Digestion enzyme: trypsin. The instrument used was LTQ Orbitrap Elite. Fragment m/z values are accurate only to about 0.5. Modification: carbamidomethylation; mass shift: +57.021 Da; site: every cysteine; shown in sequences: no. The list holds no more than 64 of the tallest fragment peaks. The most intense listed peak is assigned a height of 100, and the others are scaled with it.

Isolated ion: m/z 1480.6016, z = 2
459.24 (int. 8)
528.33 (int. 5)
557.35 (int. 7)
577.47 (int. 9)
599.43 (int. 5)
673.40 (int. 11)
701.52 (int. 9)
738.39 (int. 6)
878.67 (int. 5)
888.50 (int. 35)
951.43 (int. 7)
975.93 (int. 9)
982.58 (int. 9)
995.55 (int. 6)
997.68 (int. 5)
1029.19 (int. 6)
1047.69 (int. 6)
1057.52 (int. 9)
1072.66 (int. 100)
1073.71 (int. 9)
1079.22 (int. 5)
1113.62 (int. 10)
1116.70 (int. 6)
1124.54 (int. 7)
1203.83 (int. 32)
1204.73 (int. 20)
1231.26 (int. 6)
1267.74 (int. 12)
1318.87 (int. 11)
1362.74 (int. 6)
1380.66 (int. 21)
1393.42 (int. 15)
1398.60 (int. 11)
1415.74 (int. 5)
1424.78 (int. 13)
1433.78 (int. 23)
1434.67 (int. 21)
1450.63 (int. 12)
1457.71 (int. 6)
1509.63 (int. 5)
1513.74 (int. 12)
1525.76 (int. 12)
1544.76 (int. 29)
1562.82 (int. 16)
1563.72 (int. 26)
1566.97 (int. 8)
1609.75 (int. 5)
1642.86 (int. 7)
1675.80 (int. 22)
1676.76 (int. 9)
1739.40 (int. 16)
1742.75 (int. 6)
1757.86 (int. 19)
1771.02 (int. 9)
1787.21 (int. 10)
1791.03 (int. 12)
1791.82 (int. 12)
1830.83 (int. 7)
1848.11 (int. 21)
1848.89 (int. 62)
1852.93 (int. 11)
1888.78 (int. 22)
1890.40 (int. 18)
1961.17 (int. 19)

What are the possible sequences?
EMDTSFCELGDIEDDMPSPVDECLR, high, 99%

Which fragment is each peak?
459.24: b4-H2O | 577.47: y4 | 888.50: y7 | 982.58: b8-H2O | 1072.66: y9 | 1073.71: y9 isotope | 1113.62: b9 | 1116.70: y19-H2O++ | 1203.83: y10 | 1204.73: y10 isotope | 1267.74: b11-H2O | 1318.87: y11 | 1380.66: b12-H2O | 1398.60: b12 | 1415.74: y12-H2O | 1433.78: y12 | 1434.67: y12 isotope | 1509.63: b13-H2O | 1544.76: y13-H2O | 1562.82: y13 | 1642.86: b14 | 1675.80: y14 | 1676.76: y14 isotope | 1757.86: b15 | 1791.03: y15 | 1830.83: y16-NH3 | 1848.11: y16 | 1888.78: b16 | 1961.17: y17

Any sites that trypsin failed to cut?
Missed cleavages: none.

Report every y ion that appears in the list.
y4, y7, y9, y10, y11, y12, y13, y14, y15, y16 and y17.

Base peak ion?
The ion at m/z 1072.66 is y9, corresponding to the last 9 residues (PSPVDECLR), charge 1+.

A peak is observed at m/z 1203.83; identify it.
m/z 1203.83 = y10; the last 10 residues (MPSPVDECLR), charge 1+.